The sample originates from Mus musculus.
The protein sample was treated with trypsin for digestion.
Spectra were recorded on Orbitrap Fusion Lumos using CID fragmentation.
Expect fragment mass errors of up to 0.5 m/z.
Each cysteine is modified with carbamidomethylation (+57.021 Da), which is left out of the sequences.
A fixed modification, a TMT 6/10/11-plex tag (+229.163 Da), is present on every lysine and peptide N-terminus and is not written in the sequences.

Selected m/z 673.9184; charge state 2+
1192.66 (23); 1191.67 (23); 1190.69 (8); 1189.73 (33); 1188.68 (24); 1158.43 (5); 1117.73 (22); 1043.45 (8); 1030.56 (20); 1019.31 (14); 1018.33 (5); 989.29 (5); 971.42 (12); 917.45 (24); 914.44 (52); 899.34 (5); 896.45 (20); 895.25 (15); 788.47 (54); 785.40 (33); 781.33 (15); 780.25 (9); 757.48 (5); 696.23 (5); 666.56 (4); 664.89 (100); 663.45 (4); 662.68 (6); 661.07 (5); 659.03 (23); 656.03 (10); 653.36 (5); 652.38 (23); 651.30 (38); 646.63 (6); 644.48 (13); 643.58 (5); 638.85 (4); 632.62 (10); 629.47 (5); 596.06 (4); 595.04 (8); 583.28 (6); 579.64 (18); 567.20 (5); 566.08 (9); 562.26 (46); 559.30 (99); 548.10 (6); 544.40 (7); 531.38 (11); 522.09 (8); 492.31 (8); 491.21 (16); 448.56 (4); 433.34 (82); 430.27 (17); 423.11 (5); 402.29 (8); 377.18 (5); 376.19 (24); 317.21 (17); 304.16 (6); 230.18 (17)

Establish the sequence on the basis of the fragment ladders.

For the precursor at m/z 673.9184 in charge state 2+, the neutral mass is 1345.822 Da.

The y series is read from the C-terminus and starts from water plus a proton (19.018):
y1 376.19: +357.17 = K(+229.16)
y2 433.34: +57.15 = G
y3 562.26: +128.92 = E
y5 788.47: +226.21 = a gap that fits E + P, or L/I + L/I (order open)
y6 917.45: +128.98 = E
y7 1030.56: +113.11 = L/I
Subtracting the last y ion from MH+: 316.27 = S with the terminal +229.16

b series, reading in from the N-terminus, initial value a proton (1.007):
b1 317.21: +316.20 = S with the terminal +229.16
b2 430.27: +113.06 = L/I
b3 559.30: +129.03 = E
b5 785.40: +226.10 = a gap that fits E + P, or L/I + L/I (order open)
b6 914.44: +129.04 = E
b7 971.42: +56.98 = G
How far from the last b ion to MH+ minus water? 357.40 = K(+229.16)

Partial sequence: SLE<226.10>EGK. L = Leu or Ile.

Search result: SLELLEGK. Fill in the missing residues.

LL accounts for the 226.10 gap (calc. 226.168).
Calculated mass 1345.822 Da; observed 1345.822 Da.

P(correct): 0.99
Annotated peaks:
| m/z | ion |
|---|---|
| 317.21 | b1 |
| 376.19 | y1 |
| 377.18 | y1 M+1 |
| 402.29 | a2 |
| 430.27 | b2 |
| 433.34 | y2 |
| 531.38 | a3 |
| 544.40 | y3-18 |
| 559.30 | b3 |
| 562.26 | y3 |
| 664.89 | parent-18(2+) |
| 757.48 | a5 |
| 785.40 | b5 |
| 788.47 | y5 |
| 896.45 | b6-18 |
| 914.44 | b6 |
| 917.45 | y6 |
| 971.42 | b7 |
| 1030.56 | y7 |